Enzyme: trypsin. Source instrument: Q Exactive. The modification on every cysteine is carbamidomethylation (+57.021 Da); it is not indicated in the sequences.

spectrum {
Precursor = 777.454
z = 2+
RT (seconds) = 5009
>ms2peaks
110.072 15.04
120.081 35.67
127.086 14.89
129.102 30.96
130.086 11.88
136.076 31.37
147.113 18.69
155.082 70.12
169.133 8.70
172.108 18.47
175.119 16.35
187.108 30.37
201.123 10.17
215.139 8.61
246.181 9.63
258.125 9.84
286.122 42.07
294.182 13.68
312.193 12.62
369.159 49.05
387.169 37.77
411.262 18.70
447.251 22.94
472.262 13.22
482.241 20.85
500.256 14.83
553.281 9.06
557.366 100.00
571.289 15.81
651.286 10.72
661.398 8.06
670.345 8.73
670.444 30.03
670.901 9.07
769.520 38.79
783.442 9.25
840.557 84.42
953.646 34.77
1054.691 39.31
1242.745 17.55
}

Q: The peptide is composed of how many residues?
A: Number of residues: 15.

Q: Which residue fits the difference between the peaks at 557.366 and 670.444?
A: Gap of 113.078 observed, consistent with residue mass 113.084 for leucine or isoleucine (L/I).

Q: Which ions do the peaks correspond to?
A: 147.113 [y1], 246.181 [y2], 557.366 [y5], 670.444 [y6], 769.520 [y7], 840.557 [y8], 953.646 [y9], 1054.691 [y10], 1242.745 [y12], 129.102 [y1-H2O], 130.086 [y1-NH3], 661.398 [y13-H2O++], 187.108 [a2], 127.086 [internal PG-CO], 155.082 [internal PG], 215.139 [internal TI], 286.122 [internal PGM], 294.182 [internal IPT-H2O], 312.193 [internal IPT], 387.169 [internal PGMT], 411.262 [internal VIPT], 500.256 [internal PGMTI], 571.289 [internal PGMTIA]

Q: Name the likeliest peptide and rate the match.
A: DVPGMTIAVIPTLVK (0.99)

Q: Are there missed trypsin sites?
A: Zero.

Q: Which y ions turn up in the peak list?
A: y1, y2, y5, y6, y7, y8, y9, y10 and y12.